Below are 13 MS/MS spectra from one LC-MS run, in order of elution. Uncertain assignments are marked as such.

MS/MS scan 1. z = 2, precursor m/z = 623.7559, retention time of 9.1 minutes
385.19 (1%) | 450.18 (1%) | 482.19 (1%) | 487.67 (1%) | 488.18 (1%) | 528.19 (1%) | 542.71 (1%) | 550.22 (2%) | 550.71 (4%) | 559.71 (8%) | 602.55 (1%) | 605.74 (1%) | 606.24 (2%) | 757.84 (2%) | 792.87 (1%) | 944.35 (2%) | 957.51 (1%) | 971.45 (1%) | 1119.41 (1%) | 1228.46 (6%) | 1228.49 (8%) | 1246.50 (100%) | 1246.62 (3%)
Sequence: FHEAGEEYVK with a calcium ion in place of two protons (+37.947 Da); the site is not settled
How sure: tentative, 40%
Measured neutral mass: 1245.497 Da
Peak identities:
y9^2 550.22
b9^2 550.71
y8-H2O 944.35
p 1246.50

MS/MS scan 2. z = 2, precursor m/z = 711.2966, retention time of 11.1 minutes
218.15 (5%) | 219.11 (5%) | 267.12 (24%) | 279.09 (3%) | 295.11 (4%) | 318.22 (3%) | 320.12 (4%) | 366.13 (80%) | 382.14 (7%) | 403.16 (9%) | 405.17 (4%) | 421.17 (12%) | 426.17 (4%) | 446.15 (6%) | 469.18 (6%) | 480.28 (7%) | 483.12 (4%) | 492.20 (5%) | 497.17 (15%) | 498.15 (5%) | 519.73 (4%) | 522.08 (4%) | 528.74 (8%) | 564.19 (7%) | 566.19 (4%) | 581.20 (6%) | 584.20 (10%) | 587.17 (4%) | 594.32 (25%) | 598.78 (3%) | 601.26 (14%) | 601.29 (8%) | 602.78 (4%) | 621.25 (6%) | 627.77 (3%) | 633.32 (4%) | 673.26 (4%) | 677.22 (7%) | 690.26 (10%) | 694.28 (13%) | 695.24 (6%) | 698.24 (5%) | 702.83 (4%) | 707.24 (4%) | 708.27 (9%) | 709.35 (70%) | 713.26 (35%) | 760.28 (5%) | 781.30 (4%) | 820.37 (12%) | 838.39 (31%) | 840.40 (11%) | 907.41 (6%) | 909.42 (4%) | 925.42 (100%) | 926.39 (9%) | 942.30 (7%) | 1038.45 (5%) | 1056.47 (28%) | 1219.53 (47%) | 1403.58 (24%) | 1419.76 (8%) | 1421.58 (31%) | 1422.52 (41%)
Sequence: SDYMSEN[+0.9840]NYVAK
How sure: fairly confident, 90%
Also possible: SDYMSENN[+0.9840]YVAK, doubtful, 5%
Positional isomers that this scan does not fully resolve.
Source protein: TonB-dependent receptor (Amuc_1684, B2UM58) | Measured neutral mass: 1420.579 Da
Peak identities, taking the likeliest candidate:
y2 218.15
internal YM 295.11
b3 366.13
internal YMS 382.14
a4 469.18
y4 480.28
b4 497.17
y9-H2O^2 519.73
y9^2 528.74
b5-H2O 566.19
b5 584.20
y5 594.32
y10-H2O^2 601.26
b6-H2O 695.24
y6 709.35
y7-H2O 820.37
y7 838.39
y8-H2O 907.41
y8 925.42
b8 942.30
y9-H2O 1038.45
y9 1056.47
y10 1219.53
p 1421.58

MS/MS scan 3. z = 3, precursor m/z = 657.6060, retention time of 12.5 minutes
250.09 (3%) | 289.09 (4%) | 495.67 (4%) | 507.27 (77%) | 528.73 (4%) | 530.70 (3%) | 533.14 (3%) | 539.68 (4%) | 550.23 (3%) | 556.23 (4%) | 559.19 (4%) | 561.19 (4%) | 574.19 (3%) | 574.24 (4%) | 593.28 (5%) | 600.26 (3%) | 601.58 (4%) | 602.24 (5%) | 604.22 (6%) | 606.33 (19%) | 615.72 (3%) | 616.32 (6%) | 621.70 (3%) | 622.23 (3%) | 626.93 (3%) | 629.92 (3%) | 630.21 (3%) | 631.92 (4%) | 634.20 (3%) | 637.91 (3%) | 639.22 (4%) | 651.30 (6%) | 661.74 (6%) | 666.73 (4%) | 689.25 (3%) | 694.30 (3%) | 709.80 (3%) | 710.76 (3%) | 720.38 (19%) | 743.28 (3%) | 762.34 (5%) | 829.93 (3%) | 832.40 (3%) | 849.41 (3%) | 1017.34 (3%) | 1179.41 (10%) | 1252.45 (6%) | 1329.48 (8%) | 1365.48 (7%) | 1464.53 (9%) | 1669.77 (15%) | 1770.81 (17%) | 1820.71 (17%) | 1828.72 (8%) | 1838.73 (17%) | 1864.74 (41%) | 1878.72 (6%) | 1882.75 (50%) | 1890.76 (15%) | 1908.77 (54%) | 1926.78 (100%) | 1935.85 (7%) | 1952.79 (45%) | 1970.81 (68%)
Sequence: no peptide assigned
Measured neutral mass: 1969.796 Da

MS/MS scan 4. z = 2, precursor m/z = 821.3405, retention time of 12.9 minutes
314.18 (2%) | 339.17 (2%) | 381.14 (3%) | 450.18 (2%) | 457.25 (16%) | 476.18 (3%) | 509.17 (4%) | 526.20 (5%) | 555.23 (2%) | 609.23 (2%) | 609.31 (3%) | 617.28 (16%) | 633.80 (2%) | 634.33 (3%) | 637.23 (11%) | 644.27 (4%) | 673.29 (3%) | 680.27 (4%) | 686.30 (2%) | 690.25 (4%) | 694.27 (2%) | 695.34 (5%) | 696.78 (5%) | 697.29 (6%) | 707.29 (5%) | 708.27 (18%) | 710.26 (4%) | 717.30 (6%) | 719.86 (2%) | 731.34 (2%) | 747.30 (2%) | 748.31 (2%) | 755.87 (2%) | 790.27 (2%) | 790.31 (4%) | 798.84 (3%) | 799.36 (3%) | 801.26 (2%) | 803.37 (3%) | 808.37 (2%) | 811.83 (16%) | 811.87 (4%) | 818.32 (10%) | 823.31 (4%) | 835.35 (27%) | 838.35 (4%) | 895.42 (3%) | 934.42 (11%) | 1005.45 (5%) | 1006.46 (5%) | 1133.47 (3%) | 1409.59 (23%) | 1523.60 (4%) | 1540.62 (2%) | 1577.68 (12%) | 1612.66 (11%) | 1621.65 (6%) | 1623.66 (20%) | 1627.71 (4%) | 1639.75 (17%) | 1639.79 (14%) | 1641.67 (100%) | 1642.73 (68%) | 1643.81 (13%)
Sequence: TMM[+15.9949]EQAVW[+31.9898]C[+57.0215]PANR
How sure: fairly confident, 85%
Source protein: L-fucose isomerase (fucI, B2UN39) | Measured neutral mass: 1640.666 Da
Peak identities:
y4 457.25
internal M[+15.9949]EQA 476.18
b4 509.17
y5 617.28
b5 637.23
b6-CH4SO 644.27
a6 680.27
b6-H2O 690.25
y11-NH3^2 696.78
y11-NH3^2 M+1 697.29
b6 708.27
b7-NH3 790.31
y6-NH3 818.32
y6 835.35
y7 934.42
y8 1005.45
y8 M+1 1006.46
y11 1409.59
y12-NH3 1523.60
y12 1540.62
p 1641.67

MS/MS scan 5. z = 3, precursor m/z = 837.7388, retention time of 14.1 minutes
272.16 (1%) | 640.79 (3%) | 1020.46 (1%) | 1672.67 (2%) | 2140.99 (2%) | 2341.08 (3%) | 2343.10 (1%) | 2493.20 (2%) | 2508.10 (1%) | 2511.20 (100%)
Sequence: AVTVTGQAAQTVDPATPPTGQAYTK and a calcium ion in place of two protons (+37.947 Da), position not fixed by the fragments
How sure: tentative, 40%
Measured neutral mass: 2510.195 Da
Peak identities:
b3 272.16
y20^2 1020.46
y21 2140.99
y23 2341.08
p 2511.20

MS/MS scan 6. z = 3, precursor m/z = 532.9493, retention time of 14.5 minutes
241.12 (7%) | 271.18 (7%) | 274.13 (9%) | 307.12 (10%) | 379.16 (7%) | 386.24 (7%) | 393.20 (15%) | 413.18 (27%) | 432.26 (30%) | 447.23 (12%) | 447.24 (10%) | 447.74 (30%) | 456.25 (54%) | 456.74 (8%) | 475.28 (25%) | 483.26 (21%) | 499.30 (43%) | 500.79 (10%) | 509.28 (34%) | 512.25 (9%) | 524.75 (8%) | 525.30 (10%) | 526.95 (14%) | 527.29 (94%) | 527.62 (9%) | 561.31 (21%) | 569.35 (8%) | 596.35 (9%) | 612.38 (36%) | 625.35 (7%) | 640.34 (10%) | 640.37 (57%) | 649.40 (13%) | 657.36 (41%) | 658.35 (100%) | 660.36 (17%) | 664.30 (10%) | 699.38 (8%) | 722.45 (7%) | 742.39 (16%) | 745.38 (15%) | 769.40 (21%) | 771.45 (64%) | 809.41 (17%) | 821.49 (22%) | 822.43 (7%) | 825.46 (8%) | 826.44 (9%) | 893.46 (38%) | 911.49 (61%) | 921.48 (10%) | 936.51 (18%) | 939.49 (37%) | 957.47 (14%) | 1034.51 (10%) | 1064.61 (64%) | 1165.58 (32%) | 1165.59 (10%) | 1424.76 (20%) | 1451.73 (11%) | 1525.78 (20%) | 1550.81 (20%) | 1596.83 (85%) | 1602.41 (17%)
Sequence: ATRPTLET[-18.0106]SPEWVK
How sure: leaning, 65%
Also possible: ATRPTLE[-18.0106]TSPEWVK, doubtful, 25%
Positional isomers that this scan does not fully resolve.
Source protein: ATPase associated with various cellular activities AAA_3 (Amuc_2119, B2UPQ0) | Measured neutral mass: 1595.826 Da
Peak identities, taking the likeliest candidate:
internal PEW 413.18
y3 432.26
a5 499.30
b5-H2O 509.28
internal PEWV 512.25
p-H2O^3 526.95
b5 527.29
y4 561.31
a6 612.38
y5-H2O 640.34
b6 640.37
y5 658.35
y6 745.38
a9 911.49
b9-H2O 921.48
b9 939.49
y8 957.47
b11 1165.58
y12 1424.76
y13 1525.78
p 1596.83

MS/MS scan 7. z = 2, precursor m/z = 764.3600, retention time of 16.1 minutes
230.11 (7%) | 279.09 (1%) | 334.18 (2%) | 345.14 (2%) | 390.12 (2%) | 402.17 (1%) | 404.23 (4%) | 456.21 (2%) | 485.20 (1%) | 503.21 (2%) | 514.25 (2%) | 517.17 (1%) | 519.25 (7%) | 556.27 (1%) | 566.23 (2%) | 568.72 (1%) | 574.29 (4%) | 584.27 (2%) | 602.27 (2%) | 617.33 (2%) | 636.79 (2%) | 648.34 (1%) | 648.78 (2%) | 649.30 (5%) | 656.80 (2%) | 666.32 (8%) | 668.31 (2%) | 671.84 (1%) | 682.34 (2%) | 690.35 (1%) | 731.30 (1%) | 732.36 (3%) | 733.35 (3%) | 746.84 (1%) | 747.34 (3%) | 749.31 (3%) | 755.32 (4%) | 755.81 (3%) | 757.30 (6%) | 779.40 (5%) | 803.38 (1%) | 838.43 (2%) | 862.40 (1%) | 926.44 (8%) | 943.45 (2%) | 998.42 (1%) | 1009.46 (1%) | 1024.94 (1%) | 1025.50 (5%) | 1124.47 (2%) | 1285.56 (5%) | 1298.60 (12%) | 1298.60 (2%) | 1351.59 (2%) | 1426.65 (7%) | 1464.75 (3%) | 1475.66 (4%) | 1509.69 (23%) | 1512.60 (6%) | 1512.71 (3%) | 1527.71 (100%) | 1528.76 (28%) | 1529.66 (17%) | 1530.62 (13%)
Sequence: TQN[+0.9840]GTVM[+15.9949]IFDTAGR
How sure: confident, 99%
Source protein: Signal recognition particle protein (ffh, B2UPS9) | Measured neutral mass: 1526.705 Da
Peak identities:
b2 230.11
b3 345.14
b4 402.17
y4 404.23
b5-H2O 485.20
b5 503.21
y5 519.25
a6 574.29
b6-H2O 584.27
b6 602.27
y6-NH3 649.30
y6 666.32
b7-H2O 731.30
p-CH4SO^2 732.36
b7 749.31
y7 779.40
b8 862.40
y8 926.44
b9 1009.46
y9 1025.50
y12 1298.60
y13 1426.65
p 1527.71

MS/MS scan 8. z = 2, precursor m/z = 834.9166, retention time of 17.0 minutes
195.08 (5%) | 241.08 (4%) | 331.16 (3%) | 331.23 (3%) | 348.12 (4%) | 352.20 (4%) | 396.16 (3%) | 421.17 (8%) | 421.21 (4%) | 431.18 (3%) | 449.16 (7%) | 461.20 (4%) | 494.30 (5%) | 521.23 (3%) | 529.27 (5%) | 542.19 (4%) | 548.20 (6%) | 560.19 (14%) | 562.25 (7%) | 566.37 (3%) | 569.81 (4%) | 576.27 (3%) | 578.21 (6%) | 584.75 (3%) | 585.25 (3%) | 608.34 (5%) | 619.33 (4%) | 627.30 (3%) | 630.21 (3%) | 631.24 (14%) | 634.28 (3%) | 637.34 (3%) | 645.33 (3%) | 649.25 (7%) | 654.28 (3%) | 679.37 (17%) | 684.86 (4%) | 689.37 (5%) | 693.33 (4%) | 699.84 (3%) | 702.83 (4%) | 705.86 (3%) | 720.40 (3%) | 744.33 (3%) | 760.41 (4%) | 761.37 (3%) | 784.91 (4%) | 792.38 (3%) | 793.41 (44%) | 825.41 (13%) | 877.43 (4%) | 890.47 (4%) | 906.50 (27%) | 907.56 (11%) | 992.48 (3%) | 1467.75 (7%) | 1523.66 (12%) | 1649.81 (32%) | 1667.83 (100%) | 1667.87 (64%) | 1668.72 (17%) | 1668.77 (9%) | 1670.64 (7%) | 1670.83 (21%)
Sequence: EATEM[+15.9949]AILNANYIAK at M+1
How sure: confident, 99%
Source protein: Glycine dehydrogenase (decarboxylating) (gcvP, B2UNH4) | Measured neutral mass: 1667.819 Da (M+1 peak)
Peak identities:
y3 331.23
internal EM[+15.9949]A 348.12
b4 431.18
y4 494.30
b5-H2O 560.19
b5 578.21
b6-CH4SO 585.25
y5 608.34
y11^2 619.33
b6-H2O 631.24
b6 649.25
y6 679.37
b7-H2O 744.33
y7 793.41
p-H2O^2 825.41
y8 906.50
y13 1467.75
p 1667.83

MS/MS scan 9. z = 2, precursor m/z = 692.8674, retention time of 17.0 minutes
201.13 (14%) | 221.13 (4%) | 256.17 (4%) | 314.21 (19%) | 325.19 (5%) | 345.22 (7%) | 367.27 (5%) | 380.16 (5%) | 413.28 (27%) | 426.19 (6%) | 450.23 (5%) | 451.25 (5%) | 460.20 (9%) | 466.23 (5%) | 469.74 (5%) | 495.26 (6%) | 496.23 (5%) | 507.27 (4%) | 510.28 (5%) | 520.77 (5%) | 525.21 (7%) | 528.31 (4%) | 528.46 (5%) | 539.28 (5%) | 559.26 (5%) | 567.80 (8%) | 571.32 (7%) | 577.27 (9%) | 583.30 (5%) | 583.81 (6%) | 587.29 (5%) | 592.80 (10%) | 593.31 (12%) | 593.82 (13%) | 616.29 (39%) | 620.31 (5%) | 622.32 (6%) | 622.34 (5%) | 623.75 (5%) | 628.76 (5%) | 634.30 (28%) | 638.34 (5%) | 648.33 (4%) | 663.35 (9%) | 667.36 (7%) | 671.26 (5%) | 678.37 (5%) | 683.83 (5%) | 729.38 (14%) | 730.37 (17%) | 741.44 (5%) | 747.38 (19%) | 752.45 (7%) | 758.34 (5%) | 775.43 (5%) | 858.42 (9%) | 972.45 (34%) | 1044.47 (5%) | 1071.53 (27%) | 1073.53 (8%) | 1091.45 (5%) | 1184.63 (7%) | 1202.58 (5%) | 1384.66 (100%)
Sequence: SIIVD[-18.0106]QLGVESDK
How sure: tentative, 55%
Also possible: SIIVDQLGVES[-18.0106]DK, doubtful, 15%; SIIVDQLGVESD[-18.0106]K, doubtful, 10%; SIIVDQLGVE[-18.0106]SDK, doubtful, 10%
Positional isomers that this scan does not fully resolve.
Source protein: Acyl carrier protein (acpP, B2UQS2) | Measured neutral mass: 1383.720 Da
Peak identities, taking the likeliest candidate:
b2 201.13
b3 314.21
b4 413.28
y4-H2O 460.20
b5 510.28
y5-H2O 559.26
y5 577.27
y11-H2O^2 583.81
y11^2 592.80
y11^2 M+1 593.31
y11^2 M+2 593.82
y6-H2O 616.29
y6 634.30
b6 638.34
y7-H2O 729.38
y7-NH3 730.37
y7 747.38
y8-NH3 858.42
y9 972.45
y10 1071.53
y11 1184.63

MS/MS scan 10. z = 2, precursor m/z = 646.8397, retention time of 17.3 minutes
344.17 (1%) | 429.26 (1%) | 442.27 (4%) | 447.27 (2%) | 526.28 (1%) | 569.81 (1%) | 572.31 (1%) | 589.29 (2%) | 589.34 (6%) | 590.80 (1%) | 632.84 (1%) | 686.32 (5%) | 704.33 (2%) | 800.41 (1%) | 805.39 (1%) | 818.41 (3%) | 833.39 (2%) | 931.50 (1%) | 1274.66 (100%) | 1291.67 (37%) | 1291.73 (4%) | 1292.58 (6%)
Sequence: HQ[-17.0265]LINDFPLGR
How sure: tentative, 40%
Measured neutral mass: 1291.665 Da
Peak identities:
b3-H2O 344.17
y4 442.27
y5-NH3 572.31
y5 589.34
b6-H2O 686.32
b6 704.33
y7-H2O 800.41
y7 818.41
b7-H2O 833.39
y8 931.50

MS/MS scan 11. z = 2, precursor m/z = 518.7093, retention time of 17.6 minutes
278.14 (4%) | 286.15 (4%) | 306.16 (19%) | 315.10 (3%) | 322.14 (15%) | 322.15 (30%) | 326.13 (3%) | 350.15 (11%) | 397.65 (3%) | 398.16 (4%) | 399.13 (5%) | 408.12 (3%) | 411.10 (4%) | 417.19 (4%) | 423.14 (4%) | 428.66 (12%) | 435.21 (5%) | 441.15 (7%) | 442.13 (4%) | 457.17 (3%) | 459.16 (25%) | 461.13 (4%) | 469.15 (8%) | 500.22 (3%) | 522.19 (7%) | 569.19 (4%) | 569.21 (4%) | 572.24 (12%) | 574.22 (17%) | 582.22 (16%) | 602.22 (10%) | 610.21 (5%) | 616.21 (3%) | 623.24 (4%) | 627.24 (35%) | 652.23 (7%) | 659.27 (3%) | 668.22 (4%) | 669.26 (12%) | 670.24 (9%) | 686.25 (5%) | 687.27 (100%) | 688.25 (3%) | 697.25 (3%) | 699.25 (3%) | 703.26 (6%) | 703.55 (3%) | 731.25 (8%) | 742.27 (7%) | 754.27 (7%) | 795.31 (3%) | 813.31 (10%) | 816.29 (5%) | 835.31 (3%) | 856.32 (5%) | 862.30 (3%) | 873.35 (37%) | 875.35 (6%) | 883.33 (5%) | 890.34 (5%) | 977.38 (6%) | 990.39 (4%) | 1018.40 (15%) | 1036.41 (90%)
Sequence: YWDIEMR and an aluminium ion in place of three protons (+23.958 Da), position not fixed by the fragments
How sure: fairly confident, 90%
Source protein: Glutamate decarboxylase (Amuc_0372, B2UN99) | Measured neutral mass: 1035.404 Da
Peak identities:
y2 306.16
a2 322.15
b2 350.15
y6-NH3^2 428.66
y3-H2O 441.15
y3-NH3 442.13
y3 459.16
y4 572.24
y5-H2O 669.26
y5-NH3 670.24
y5 687.27
a5 703.26
b5 731.25
y6-NH3 856.32
b6 862.30
y6 873.35
p 1036.41

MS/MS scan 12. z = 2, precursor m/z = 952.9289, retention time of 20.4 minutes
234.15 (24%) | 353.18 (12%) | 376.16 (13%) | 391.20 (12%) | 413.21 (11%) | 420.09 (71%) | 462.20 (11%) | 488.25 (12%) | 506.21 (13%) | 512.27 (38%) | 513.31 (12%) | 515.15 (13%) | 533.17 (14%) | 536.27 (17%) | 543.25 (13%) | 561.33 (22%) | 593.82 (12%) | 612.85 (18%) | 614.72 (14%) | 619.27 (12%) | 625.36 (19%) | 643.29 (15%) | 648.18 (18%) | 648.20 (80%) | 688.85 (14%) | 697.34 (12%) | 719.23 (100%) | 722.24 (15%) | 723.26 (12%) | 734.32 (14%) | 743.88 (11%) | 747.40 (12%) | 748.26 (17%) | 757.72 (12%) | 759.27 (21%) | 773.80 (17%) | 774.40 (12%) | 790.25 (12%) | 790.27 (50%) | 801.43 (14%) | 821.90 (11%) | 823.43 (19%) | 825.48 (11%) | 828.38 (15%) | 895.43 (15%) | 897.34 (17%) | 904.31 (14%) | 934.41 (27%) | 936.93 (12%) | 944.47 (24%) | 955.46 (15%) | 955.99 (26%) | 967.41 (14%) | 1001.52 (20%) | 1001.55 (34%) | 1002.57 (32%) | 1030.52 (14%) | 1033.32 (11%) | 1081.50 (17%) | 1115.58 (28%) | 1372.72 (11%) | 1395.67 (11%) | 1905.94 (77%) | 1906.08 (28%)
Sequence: C[+39.9949]EM[+15.9949]LDAANPETIDLVSK
How sure: tentative, 55%
Measured neutral mass: 1903.843 Da
Peak identities:
y2 234.15
b3 420.09
b4 533.17
y5 561.33
y11^2 593.82
b5 648.20
b6 719.23
b7 790.27
b8 904.31
y9 1001.55
y10 1115.58
y13 1372.72

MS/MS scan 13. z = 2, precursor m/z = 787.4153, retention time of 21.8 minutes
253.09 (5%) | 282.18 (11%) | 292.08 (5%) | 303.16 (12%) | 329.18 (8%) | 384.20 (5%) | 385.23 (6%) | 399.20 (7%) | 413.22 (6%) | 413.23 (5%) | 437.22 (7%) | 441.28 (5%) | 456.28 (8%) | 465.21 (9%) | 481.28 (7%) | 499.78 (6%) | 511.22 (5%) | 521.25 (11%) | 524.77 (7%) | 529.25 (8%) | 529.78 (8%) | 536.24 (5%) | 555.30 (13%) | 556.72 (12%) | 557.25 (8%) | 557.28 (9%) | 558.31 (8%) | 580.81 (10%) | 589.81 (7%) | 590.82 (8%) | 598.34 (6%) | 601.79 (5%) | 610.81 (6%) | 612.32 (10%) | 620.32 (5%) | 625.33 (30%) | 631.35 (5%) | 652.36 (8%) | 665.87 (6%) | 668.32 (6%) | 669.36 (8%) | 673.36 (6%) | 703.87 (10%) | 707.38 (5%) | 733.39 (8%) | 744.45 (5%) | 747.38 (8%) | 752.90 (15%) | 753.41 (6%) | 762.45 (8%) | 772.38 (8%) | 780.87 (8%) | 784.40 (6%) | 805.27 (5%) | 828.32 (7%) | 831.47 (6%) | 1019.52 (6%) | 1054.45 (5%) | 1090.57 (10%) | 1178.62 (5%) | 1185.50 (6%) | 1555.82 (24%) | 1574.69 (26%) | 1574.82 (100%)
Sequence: APIMAAGW[+31.9898]ILIEEK
How sure: tentative, 40%
Measured neutral mass: 1572.816 Da
Peak identities:
b3 282.18
a4 385.23
b4 413.22
b6 555.30
b7 612.32
y5 631.35
y6 744.45
y9 1090.57

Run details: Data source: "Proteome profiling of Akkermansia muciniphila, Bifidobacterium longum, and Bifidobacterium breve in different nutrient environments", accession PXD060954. The biological source of the sample is Akkermansia muciniphila ATCC BAA-835. The sample: strain: ATCC BAA-835; treatment: monoculture; medium: BHI base medium; material: cell pellet; time: 24 h. Digestion enzyme: trypsin. Data acquired on timsTOF Pro.